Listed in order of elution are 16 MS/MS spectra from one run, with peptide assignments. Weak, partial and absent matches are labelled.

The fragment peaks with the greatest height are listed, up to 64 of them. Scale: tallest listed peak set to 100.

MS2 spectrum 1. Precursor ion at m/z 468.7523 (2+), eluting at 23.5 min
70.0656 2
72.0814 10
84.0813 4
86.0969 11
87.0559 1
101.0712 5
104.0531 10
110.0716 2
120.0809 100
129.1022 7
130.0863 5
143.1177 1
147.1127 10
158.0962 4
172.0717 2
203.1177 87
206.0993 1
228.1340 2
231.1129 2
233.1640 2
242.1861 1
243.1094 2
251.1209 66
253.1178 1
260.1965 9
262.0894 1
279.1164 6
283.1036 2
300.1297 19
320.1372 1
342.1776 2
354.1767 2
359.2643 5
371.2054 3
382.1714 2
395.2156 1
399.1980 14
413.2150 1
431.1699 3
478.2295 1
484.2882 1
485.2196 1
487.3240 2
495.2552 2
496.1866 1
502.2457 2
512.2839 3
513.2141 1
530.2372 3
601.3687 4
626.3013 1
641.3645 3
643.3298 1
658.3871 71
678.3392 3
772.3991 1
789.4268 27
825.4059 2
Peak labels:
147.1127	y1
260.1965	y2
359.2643	y3
487.3240	y4
601.3687	y5
658.3871	y6
789.4268	y7
395.2156	y7^2
279.1164	b2
129.1022	y1-H2O
130.0863	y1-NH3
242.1861	y2-H2O
641.3645	y6-NH3
772.3991	y7-NH3
251.1209	a2
172.0717	internal GN
228.1340	internal QV
243.1094	internal NQ
300.1297	internal GNQ
342.1776	internal NQV
399.1980	internal GNQV
431.1699	internal MGNQ
72.0814	imm V
84.0813	imm K-NH3
86.0969	imm L/I
87.0559	imm N
101.0712	imm Q
104.0531	imm M
120.0809	imm F
ID: FMGNQVLK
Conf.: 99%
Mass error: +0.2 ppm
Organism: Homo sapiens
Measured neutral mass: 935.490 Da

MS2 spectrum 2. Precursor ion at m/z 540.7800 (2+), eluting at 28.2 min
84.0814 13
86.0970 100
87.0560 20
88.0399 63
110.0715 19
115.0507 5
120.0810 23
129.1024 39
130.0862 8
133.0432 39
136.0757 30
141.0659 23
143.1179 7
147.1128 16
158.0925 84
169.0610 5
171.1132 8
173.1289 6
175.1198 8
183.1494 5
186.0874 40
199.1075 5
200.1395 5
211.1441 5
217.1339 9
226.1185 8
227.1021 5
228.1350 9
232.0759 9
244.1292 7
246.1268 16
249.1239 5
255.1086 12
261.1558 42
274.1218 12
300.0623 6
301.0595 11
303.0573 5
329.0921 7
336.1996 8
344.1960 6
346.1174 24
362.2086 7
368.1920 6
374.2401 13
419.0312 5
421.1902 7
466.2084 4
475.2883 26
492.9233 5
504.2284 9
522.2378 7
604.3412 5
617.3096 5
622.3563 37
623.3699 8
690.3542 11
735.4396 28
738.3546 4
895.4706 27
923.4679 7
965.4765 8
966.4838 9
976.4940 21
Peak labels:
147.1128	y1
261.1558	y2
374.2401	y3
475.2883	y4
622.3563	y5
735.4396	y6
895.4706	y7
186.0874	b2
346.1174	b3
129.1024	y1-H2O
130.0862	y1-NH3
244.1292	y2-NH3
604.3412	y5-H2O
169.0610	b2-NH3
329.0921	b3-NH3
87.0560	a1
158.0925	a2
200.1395	internal IN-CO
228.1350	internal IN
232.0759	internal AC(cam)
246.1268	internal C(cam)L-CO
249.1239	internal FT
274.1218	internal C(cam)L
344.1960	internal LFT-H2O
362.2086	internal LFT
421.1902	internal C(cam)LF
522.2378	internal C(cam)LFT
84.0814	imm K-NH3
86.0970	imm L/I
120.0810	imm F
133.0432	imm C(cam)
ID: NAC(cam)LFTINK
Conf.: 99%
Mass error: +1.9 ppm
Measured neutral mass: 1079.545 Da

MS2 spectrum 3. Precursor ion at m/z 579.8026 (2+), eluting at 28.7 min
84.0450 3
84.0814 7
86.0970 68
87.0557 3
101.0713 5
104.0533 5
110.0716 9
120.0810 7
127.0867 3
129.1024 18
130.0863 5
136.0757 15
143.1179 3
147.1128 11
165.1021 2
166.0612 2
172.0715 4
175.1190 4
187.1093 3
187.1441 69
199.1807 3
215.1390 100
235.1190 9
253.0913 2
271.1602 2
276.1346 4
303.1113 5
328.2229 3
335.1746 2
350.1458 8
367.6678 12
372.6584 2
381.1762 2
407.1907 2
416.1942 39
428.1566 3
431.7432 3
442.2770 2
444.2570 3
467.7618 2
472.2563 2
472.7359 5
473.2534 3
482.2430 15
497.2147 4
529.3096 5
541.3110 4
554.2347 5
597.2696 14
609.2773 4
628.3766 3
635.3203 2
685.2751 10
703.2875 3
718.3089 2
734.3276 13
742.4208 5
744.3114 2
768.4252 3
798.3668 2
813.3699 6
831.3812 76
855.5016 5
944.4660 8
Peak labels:
147.1128	y1
335.1746	y3
482.2430	y4
597.2696	y5
734.3276	y6
367.6678	y6^2
831.3812	y7
416.1942	y7^2
944.4660	y8
472.7359	y8^2
215.1390	b2
328.2229	b3
129.1024	y1-H2O
130.0863	y1-NH3
813.3699	y7-H2O
407.1907	y7-H2O^2
187.1441	a2
235.1190	internal PH
253.0913	internal HD
350.1458	internal PHD
497.2147	internal PHDF
554.2347	internal PHDFG
685.2751	internal PHDFGM
84.0814	imm K-NH3
86.0970	imm L/I
104.0533	imm M
110.0716	imm H
120.0810	imm F
ID: TLIPHDFGMK
Conf.: 99%
Mass error: +0.3 ppm
Organism: Homo sapiens
Measured neutral mass: 1157.591 Da

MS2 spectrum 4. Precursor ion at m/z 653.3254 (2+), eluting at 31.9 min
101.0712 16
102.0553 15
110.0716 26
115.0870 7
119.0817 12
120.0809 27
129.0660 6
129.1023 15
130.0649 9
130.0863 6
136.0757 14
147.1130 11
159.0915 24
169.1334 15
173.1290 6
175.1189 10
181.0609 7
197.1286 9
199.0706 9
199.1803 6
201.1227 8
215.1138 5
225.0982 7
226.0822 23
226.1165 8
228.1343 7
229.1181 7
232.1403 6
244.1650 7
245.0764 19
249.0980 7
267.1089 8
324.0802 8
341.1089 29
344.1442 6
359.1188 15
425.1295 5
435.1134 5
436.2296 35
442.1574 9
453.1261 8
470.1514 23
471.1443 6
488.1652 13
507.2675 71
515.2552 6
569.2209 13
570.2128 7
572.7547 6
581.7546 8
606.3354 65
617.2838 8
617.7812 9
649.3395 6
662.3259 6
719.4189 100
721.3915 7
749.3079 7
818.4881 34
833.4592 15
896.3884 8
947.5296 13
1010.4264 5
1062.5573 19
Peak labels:
175.1189	y1
232.1403	y2
436.2296	y4
507.2675	y5
606.3354	y6
719.4189	y7
818.4881	y8
947.5296	y9
1062.5573	y10
359.1188	b3
488.1652	b4
215.1138	y2-NH3
226.0822	b2-H2O
341.1089	b3-H2O
470.1514	b4-H2O
569.2209	b5-H2O
102.0553	a1
101.0712	internal AG-CO
129.0660	internal AG
201.1227	internal EV-CO
228.1343	internal VAG
229.1181	internal EV
245.0764	internal DE
344.1442	internal DEV
120.0809	imm F
ID: ENDEVLVAGFGR
Conf.: 99%
Mass error: +0.1 ppm
Organism: Homo sapiens
Measured neutral mass: 1304.636 Da

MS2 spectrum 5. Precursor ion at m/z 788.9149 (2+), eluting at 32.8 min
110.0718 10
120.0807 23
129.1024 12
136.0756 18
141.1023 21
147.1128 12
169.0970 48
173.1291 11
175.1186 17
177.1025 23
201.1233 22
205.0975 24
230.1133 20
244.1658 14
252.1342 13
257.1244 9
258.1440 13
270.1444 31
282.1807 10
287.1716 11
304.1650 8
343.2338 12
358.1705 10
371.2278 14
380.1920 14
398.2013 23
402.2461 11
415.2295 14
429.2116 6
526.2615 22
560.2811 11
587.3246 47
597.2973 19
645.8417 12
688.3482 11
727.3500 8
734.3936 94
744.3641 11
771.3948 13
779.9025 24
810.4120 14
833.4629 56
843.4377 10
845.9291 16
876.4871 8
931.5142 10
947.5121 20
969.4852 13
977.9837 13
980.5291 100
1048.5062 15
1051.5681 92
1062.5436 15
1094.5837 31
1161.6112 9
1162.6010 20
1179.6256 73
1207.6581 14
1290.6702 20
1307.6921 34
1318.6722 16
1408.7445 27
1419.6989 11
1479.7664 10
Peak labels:
175.1186	y1
402.2461	y3
587.3246	y5
734.3936	y6
833.4629	y7
980.5291	y8
1051.5681	y9
1179.6256	y10
1307.6921	y11
1479.7664	y13
169.0970	b2
270.1444	b3
398.2013	b4
526.2615	b5
597.2973	b6
744.3641	b7
843.4377	b8
1162.6010	y10-NH3
252.1342	b3-H2O
380.1920	b4-H2O
141.1023	a2
779.9025	p-H2O^2
177.1025	internal FG-CO
205.0975	internal FG
230.1133	internal TQ
257.1244	internal QQ
304.1650	internal VFG
358.1705	internal TQQ
429.2116	internal ATQQ
120.0807	imm F
ID: PATQQAFVFGQNLR
Conf.: 99%
Mass error: -0.3 ppm
Organism: Homo sapiens
Measured neutral mass: 1575.815 Da

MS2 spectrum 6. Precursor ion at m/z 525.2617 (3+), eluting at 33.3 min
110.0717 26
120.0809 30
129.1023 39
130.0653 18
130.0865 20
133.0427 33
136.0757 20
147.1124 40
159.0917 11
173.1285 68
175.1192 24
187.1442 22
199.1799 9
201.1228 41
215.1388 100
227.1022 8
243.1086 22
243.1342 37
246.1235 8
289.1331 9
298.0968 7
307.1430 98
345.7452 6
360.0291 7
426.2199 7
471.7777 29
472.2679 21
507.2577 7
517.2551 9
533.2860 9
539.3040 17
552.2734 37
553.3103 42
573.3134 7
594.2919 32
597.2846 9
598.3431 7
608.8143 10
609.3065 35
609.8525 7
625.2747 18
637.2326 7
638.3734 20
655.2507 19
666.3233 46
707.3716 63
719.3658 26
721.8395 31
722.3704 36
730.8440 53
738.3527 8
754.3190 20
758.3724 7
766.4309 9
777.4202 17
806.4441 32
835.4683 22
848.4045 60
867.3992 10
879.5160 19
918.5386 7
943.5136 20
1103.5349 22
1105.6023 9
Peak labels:
147.1124	y1
307.1430	y2
507.2577	y4
594.2919	y5
707.3716	y6
806.4441	y7
943.5136	y8
1103.5349	y9
552.2734	y9^2
608.8143	y10^2
666.3233	y11^2
730.8440	y12^2
243.1342	b2
867.3992	b7
129.1023	y1-H2O
130.0865	y1-NH3
289.1331	y5-NH3^2
721.8395	y12-H2O^2
215.1388	a2
173.1285	internal LS-CO
201.1228	internal LS
298.0968	internal C(cam)H
110.0717	imm H
133.0427	imm C(cam)
ID: IEDIC(cam)HVLSTVC(cam)K
Conf.: 99%
Mass error: -0.5 ppm
Organism: Homo sapiens
Measured neutral mass: 1572.763 Da

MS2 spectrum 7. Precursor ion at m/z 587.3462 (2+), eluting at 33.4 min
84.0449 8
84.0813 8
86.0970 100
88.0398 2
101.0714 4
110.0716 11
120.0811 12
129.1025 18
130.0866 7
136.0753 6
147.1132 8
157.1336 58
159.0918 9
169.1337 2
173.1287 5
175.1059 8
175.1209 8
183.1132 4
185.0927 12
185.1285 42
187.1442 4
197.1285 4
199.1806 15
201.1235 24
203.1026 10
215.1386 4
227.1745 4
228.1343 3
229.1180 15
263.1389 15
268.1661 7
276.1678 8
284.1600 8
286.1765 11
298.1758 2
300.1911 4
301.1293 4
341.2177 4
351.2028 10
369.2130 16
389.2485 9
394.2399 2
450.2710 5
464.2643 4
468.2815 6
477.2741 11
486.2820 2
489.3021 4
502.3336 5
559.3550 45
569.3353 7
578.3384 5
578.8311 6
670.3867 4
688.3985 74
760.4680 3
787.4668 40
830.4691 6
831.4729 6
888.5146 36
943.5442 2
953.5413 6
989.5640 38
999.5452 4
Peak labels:
175.1209	y1
276.1678	y2
389.2485	y3
502.3336	y4
559.3550	y5
688.3985	y6
787.4668	y7
394.2399	y7^2
888.5146	y8
989.5640	y9
185.1285	b2
286.1765	b3
670.3867	y6-H2O
486.2820	y9-H2O^2
268.1661	b3-H2O
369.2130	b4-H2O
468.2815	b5-H2O
157.1336	a2
578.3384	p-H2O^2
578.8311	p-NH3^2
173.1287	internal TV-CO
175.1059	internal TT-CO
183.1132	internal TV-H2O
185.0927	internal TT-H2O
187.1442	internal LT-CO
197.1285	internal LT-H2O
199.1806	internal LI-CO
201.1235	internal TV
203.1026	internal TT
215.1386	internal LT
227.1745	internal LI
229.1180	internal VE
84.0449	imm E-H2O
86.0970	imm L/I
ID: ALTTVEGLITR
Conf.: 99%
Mass error: +1.2 ppm
Organism: Homo sapiens
Measured neutral mass: 1172.678 Da

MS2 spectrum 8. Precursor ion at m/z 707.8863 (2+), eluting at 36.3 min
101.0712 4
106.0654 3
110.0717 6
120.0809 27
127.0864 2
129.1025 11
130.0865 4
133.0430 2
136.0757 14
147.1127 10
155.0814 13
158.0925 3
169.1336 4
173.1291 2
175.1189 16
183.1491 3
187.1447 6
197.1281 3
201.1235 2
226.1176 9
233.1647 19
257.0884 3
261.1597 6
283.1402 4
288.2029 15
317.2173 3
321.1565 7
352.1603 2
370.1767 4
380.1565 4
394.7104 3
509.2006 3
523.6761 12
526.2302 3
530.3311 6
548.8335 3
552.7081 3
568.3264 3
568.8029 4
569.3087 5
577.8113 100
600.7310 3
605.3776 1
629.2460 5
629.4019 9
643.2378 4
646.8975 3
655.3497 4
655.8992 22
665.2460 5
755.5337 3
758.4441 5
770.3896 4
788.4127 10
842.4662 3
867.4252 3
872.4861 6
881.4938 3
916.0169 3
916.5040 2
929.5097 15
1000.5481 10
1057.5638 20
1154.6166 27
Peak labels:
175.1189	y1
288.2029	y2
530.3311	y4
629.4019	y5
758.4441	y6
872.4861	y7
929.5097	y8
1000.5481	y9
1057.5638	y10
1154.6166	y11
577.8113	y11^2
261.1597	b2
158.0925	y1-NH3
568.8029	y11-H2O^2
233.1647	a2
127.0864	internal PG-CO
155.0814	internal PG
226.1176	internal PGA
283.1402	internal PGAG
526.2302	internal PGAGNE
120.0809	imm F
569.3087	y11-H2O^2 isotope
ID: FLPGAGNEVLELR
Conf.: 99%
Mass error: -2.5 ppm
Organism: Homo sapiens
Measured neutral mass: 1413.758 Da

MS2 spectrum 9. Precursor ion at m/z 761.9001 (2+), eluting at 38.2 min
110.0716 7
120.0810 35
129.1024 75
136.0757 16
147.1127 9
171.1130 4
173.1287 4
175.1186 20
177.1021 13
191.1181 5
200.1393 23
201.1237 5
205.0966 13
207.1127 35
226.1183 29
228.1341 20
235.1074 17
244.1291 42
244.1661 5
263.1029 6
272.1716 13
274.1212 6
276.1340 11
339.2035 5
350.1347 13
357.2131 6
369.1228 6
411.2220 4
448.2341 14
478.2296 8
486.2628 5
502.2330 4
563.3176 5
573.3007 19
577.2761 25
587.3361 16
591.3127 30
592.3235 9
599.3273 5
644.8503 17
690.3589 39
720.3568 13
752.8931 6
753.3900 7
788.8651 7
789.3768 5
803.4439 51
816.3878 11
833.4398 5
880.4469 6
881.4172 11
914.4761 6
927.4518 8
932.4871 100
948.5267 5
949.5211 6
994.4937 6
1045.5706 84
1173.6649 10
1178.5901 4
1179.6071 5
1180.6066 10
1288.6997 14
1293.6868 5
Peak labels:
175.1186	y1
448.2341	y3
577.2761	y4
690.3589	y5
803.4439	y6
932.4871	y7
1045.5706	y8
1173.6649	y9
587.3361	y9^2
1288.6997	y10
644.8503	y10^2
235.1074	b2
350.1347	b3
478.2296	b4
591.3127	b5
720.3568	b6
833.4398	b7
914.4761	y7-H2O
573.3007	b5-H2O
207.1127	a2
563.3176	a5
752.8931	p-H2O^2
753.3900	p-NH3^2
244.1291	internal DK
263.1029	internal FD
274.1212	internal C(cam)I
357.2131	internal DKL
120.0810	imm F
ID: SFDKLELLEC(cam)IR
Conf.: 99%
Mass error: -0.3 ppm
Organism: Homo sapiens
Measured neutral mass: 1521.786 Da

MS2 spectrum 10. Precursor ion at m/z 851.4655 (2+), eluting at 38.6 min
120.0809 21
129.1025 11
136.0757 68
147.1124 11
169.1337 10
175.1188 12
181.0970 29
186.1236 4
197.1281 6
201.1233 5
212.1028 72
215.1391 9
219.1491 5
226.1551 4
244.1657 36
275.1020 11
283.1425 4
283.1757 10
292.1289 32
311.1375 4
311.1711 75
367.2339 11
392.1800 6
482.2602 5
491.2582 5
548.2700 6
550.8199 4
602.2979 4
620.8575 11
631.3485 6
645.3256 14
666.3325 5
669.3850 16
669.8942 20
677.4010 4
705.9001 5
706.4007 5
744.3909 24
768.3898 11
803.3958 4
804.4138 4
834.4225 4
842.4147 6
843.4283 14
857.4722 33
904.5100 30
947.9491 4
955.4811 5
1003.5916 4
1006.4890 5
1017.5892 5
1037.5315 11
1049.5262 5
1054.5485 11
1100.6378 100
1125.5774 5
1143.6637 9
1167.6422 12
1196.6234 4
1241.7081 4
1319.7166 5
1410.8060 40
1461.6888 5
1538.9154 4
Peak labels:
147.1124	y1
244.1657	y2
904.5100	y8
1003.5916	y9
1100.6378	y10
550.8199	y10^2
1410.8060	y13
705.9001	y13^2
292.1289	b2
602.2979	b5
129.1025	y1-H2O
226.1551	y2-H2O
275.1020	b2-NH3
311.1711	internal PNV
367.2339	internal PVGI
392.1800	internal IDY
482.2602	internal PVGID
645.3256	internal PVGIDY
136.0757	imm Y
706.4007	y13^2 isotope
ID: YQPNVPVGIDYVIPK
Conf.: 90%
Mass error: +1.6 ppm
Organism: Homo sapiens
Measured neutral mass: 1700.916 Da

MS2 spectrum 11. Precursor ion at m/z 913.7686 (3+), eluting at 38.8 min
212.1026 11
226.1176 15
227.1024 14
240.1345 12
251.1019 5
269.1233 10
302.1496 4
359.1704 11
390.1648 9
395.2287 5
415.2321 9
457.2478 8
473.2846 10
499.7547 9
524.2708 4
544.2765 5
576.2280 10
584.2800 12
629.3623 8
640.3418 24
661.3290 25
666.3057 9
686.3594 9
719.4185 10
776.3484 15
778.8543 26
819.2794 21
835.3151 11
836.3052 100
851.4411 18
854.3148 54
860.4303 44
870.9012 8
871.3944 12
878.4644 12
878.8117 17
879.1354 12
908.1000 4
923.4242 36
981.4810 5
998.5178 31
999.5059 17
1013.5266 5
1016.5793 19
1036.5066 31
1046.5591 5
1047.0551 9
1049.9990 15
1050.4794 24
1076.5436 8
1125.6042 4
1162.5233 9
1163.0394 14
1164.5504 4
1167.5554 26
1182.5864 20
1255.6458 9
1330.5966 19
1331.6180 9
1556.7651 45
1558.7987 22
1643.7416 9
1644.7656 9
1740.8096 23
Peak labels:
395.2287	y3
524.2708	y4
661.3290	y5
776.3484	y6
923.4242	y7
1036.5066	y8
1167.5554	y9
584.2800	y9^2
1330.5966	y10
778.8543	y12^2
1643.7416	y13
1740.8096	y14
870.9012	y14^2
1049.9990	y17^2
1162.5233	y19^2
415.2321	b4
640.3418	b6
851.4411	b8
998.5178	b9
499.7547	b9^2
1182.5864	b11
269.1233	b3-H2O
981.4810	b9-NH3
359.1704	internal PNF
390.1648	internal PEY
ID: ASQKPQPNFPSPEYMIFDHEFTK picked at isotope +1
Conf.: 90%
Organism: Homo sapiens
Measured neutral mass: 2738.284 Da (M+1 peak)

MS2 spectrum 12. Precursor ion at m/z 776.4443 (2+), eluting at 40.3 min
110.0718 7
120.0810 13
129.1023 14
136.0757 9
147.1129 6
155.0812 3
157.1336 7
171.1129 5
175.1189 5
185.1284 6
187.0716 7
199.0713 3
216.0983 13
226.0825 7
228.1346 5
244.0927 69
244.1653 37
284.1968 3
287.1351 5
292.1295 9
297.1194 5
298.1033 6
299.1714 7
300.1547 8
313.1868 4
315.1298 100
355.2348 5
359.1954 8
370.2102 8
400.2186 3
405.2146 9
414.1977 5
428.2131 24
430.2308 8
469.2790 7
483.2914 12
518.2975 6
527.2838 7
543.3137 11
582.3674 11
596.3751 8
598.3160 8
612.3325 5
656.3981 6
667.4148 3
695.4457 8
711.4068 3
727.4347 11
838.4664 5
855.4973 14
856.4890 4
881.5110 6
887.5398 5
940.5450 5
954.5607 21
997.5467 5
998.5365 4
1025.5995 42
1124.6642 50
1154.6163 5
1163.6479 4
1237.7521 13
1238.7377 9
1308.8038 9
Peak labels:
147.1129	y1
244.1653	y2
359.1954	y3
430.2308	y4
543.3137	y5
656.3981	y6
727.4347	y7
855.4973	y8
954.5607	y9
1025.5995	y10
1124.6642	y11
1237.7521	y12
244.0927	b2
315.1298	b3
428.2131	b4
527.2838	b5
598.3160	b6
129.1023	y1-H2O
838.4664	y8-NH3
226.0825	b2-H2O
297.1194	b3-H2O
298.1033	b3-NH3
216.0983	a2
287.1351	a3
400.2186	a4
157.1336	internal AI-CO
171.1129	internal VA
185.1284	internal AI
187.0716	internal AD
228.1346	internal VQ
284.1968	internal AIV
299.1714	internal AVQ
300.1547	internal IAD
313.1868	internal QAI
355.2348	internal AIVA
370.2102	internal AVQA
ID: NEAIVAVQAIIADPK
Conf.: 99%
Mass error: +4.7 ppm
Organism: Homo sapiens
Measured neutral mass: 1550.874 Da

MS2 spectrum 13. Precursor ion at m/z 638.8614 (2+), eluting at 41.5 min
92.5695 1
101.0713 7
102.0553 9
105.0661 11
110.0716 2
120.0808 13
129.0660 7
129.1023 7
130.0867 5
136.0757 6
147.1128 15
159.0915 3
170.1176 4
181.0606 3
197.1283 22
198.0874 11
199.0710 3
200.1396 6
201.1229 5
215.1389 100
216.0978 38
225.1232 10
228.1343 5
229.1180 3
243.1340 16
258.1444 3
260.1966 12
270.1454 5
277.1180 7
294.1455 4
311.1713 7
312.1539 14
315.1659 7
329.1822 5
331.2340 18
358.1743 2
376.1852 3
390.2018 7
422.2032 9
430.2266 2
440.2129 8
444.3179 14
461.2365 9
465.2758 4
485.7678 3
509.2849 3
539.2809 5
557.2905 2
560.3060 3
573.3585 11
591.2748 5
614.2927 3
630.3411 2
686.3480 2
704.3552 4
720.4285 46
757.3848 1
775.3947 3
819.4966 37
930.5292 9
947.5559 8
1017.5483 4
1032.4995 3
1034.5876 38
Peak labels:
147.1128	y1
260.1966	y2
331.2340	y3
444.3179	y4
573.3585	y5
720.4285	y6
819.4966	y7
947.5559	y8
1034.5876	y9
243.1340	b2
557.2905	b5
704.3552	b6
129.1023	y1-H2O
130.0867	y1-NH3
930.5292	y8-NH3
465.2758	y8-H2O^2
509.2849	y9-NH3^2
225.1232	b2-H2O
312.1539	b3-H2O
440.2129	b4-H2O
539.2809	b5-H2O
686.3480	b6-H2O
102.0553	a1
215.1389	a2
630.3411	p-NH3^2
198.0874	internal SQ-H2O
200.1396	internal QV-CO
201.1229	internal IS
216.0978	internal SQ
228.1343	internal QV
277.1180	internal FE
311.1713	internal ISQ-H2O
315.1659	internal SQV
329.1822	internal ISQ
358.1743	internal VFE-H2O
376.1852	internal VFE
390.2018	internal FEI
461.2365	internal FEIA
101.0713	imm Q
120.0808	imm F
ID: EISQVFEIALK
Conf.: 99%
Mass error: +0.6 ppm
Organism: Homo sapiens
Measured neutral mass: 1275.708 Da

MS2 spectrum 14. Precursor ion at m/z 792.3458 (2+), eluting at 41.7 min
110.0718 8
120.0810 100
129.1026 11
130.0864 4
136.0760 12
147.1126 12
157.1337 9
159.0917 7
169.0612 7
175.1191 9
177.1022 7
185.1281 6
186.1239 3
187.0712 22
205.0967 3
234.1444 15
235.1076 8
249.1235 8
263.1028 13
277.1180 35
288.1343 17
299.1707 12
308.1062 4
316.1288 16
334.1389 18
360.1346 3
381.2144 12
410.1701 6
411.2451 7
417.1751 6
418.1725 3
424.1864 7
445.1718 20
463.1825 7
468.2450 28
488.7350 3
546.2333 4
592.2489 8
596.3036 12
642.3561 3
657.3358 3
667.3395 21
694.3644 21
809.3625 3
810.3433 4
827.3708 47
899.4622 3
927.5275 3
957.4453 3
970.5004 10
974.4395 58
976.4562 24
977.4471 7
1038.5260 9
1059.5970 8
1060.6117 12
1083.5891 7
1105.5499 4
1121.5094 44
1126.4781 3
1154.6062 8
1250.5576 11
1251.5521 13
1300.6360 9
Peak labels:
147.1126	y1
234.1444	y2
381.2144	y3
468.2450	y4
596.3036	y5
667.3395	y6
827.3708	y7
974.4395	y8
1121.5094	y9
1250.5576	y10
187.0712	b2
334.1389	b3
463.1825	b4
129.1026	y1-H2O
130.0864	y1-NH3
809.3625	y7-H2O
810.3433	y7-NH3
169.0612	b2-H2O
316.1288	b3-H2O
445.1718	b4-H2O
177.1022	internal GF-CO
205.0967	internal GF
235.1076	internal SF
249.1235	internal FE-CO
277.1180	internal FE
308.1062	internal FC(cam)
360.1346	internal C(cam)AQ
424.1864	internal FEF
120.0810	imm F
1251.5521	y10 isotope
ID: EGFEFFC(cam)AQSFSK
Conf.: 99%
Mass error: +0.5 ppm
Organism: Homo sapiens
Measured neutral mass: 1582.677 Da

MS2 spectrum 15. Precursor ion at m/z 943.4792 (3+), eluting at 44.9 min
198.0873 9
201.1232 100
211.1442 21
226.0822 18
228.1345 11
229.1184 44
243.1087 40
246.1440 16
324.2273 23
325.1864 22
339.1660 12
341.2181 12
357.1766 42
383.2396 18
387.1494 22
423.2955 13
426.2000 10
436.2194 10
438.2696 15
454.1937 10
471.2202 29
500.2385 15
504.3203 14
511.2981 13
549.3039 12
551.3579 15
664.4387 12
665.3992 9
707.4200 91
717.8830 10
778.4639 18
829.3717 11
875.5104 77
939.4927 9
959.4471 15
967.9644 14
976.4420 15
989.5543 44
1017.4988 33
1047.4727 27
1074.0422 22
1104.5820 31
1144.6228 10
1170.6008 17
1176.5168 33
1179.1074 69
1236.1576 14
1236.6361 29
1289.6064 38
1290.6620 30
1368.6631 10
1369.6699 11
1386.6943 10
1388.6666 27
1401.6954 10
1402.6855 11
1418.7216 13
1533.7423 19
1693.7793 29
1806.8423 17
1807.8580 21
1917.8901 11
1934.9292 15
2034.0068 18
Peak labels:
383.2396	y3
511.2981	y4
707.4200	y6
778.4639	y7
875.5104	y8
989.5543	y9
1104.5820	y10
1290.6620	y11
1418.7216	y12
1533.7423	y13
1693.7793	y14
1934.9292	y16
967.9644	y16^2
2034.0068	y17
1017.4988	y17^2
1074.0422	y18^2
1179.1074	y20^2
229.1184	b2
357.1766	b3
471.2202	b4
1401.6954	y12-NH3
1917.8901	y16-NH3
959.4471	y16-NH3^2
1170.6008	y20-NH3^2
339.1660	b3-H2O
454.1937	b4-NH3
201.1232	a2
211.1442	internal PI
228.1345	internal VQ
243.1087	internal QN
324.2273	internal PII
325.1864	internal NPI
341.2181	internal IVQ
423.2955	internal PIIV
438.2696	internal NPII
551.3579	internal PIIVQ
664.4387	internal PIIVQL
ID: DLQNPIIVQLC(cam)DQWDNPAPVQHVK picked at isotope +1
Conf.: 90%
Organism: Homo sapiens
Measured neutral mass: 2827.416 Da (M+1 peak)

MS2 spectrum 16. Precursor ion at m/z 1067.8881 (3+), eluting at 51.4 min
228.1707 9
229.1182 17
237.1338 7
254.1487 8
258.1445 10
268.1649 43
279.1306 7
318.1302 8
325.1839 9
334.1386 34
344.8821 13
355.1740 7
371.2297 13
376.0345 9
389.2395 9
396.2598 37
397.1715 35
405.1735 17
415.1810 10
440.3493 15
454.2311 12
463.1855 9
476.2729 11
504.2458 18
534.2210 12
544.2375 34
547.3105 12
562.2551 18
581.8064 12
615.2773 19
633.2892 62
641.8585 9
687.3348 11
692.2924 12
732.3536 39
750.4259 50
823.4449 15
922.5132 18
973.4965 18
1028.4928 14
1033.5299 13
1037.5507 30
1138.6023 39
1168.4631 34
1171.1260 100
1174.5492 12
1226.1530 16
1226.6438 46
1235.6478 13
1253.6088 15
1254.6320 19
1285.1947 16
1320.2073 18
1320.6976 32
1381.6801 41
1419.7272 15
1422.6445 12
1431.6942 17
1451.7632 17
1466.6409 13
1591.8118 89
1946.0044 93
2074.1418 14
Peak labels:
389.2395	y3
476.2729	y4
547.3105	y5
823.4449	y7
922.5132	y8
1138.6023	y10
1253.6088	y11
1381.6801	y12
1591.8118	y14
1946.0044	y17
973.4965	y17^2
1037.5507	y18^2
1171.1260	y21^2
1320.2073	y24^2
229.1182	b2
415.1810	b4
562.2551	b5
633.2892	b6
732.3536	b7
1028.4928	b10
258.1445	y2-H2O
371.2297	y3-H2O
1226.1530	y22-H2O^2
1226.6438	y22-NH3^2
397.1715	b4-H2O
544.2375	b5-H2O
615.2773	b6-H2O
228.1707	internal VK
268.1649	internal PAV
334.1386	internal ADF
355.1740	internal PWA
396.2598	internal PAVK
405.1735	internal ADFA
454.2311	internal PLQD
1320.6976	y24^2 isotope
ID: EVADFAVQPAVKPWAPLQDSEVYLASLEK picked at isotope +1
Conf.: 60%
Close rivals: EVADFAVQ(deam)PAVKPWAPLQDSEVYLASLEK (confidence 30%)
Either deamidation, or the instrument picked a heavier isotope.
Organism: Homo sapiens
Measured neutral mass: 3200.642 Da (M+1 peak)

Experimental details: The sample is from Homo sapiens. Sample details: run type: fraction series; strain: Hep3B; material: cells; health: hepatocellular carcinoma; method: Q Exactive, data-dependent LC-MS/MS; fraction: fraction 10. Dissociation method: HCD.